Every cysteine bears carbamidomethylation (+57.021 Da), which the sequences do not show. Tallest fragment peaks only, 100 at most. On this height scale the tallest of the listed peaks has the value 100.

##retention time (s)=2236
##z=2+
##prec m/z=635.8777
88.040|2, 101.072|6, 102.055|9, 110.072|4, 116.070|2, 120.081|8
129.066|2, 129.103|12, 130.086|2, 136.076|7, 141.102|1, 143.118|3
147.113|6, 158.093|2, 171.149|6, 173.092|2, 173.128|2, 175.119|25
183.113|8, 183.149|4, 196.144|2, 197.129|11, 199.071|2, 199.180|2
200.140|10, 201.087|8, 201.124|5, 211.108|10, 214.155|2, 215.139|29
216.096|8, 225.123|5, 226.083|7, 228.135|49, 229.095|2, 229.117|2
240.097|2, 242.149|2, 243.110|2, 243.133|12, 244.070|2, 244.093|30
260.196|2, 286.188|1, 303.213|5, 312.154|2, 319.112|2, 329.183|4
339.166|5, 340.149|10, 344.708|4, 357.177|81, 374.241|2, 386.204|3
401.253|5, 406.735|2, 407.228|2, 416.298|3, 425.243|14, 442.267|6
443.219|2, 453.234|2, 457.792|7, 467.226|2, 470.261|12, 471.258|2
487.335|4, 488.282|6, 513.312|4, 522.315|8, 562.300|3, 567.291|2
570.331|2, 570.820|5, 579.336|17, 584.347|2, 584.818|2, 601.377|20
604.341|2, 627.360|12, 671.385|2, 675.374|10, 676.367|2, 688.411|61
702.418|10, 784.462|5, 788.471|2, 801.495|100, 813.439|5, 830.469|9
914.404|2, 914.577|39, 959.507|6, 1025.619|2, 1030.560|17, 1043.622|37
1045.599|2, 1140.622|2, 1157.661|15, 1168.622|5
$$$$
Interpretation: INEILSNALKR (prob. 99%)
Modified residues: none
Precursor error: +0.3 ppm
Share of listed intensity explained: 76%
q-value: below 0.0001
Protein match: Heterogeneous nuclear ribonucleoprotein M (HNRNPM, P52272)
Taxon: Homo sapiens
Measured neutral mass: 1269.741 Da
What each peak is:
y1 175.119
y2 303.213
y3 416.298
y4 487.335
y5 601.377
y6 688.411
y6 2+ 344.708
y7 801.495
y7 2+ 401.253
y8 914.577
y8 2+ 457.792
y9 1043.622
y9 2+ 522.315
y10 1157.661
y10 2+ 579.336
b2 228.135
b3 357.177
b4 470.261
y1-NH3 158.093
y2-NH3 286.188
y5-NH3 584.347
y6-NH3 671.385
y7-NH3 784.462
y9-H2O 1025.619
y9-H2O 2+ 513.312
y10-H2O 2+ 570.331
y10-NH3 2+ 570.820
b2-NH3 211.108
b3-H2O 339.166
b3-NH3 340.149
b4-NH3 453.234
a2 200.140
a3 329.183
a4 442.267
p-NH3 2+ 627.360
int. LS-CO 173.128
int. LS-H2O 183.113
int. LS 201.124
int. EI-CO 215.139
int. NE-CO 216.096
int. EI-H2O 225.123
int. NE-H2O 226.083
int. EI 243.133
int. NE 244.093
int. LSNA 386.204
immonium E 102.055

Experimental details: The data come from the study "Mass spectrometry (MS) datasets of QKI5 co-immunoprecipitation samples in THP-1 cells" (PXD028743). The biological source of the sample is Homo sapiens. Sample details: strain: THP-1; material: nuclear lysate; treatment: anti-QKI5 immunoprecipitation. Proteolysis was carried out with trypsin. The measurements used Q Exactive as the mass spectrometer and HCD for fragmentation.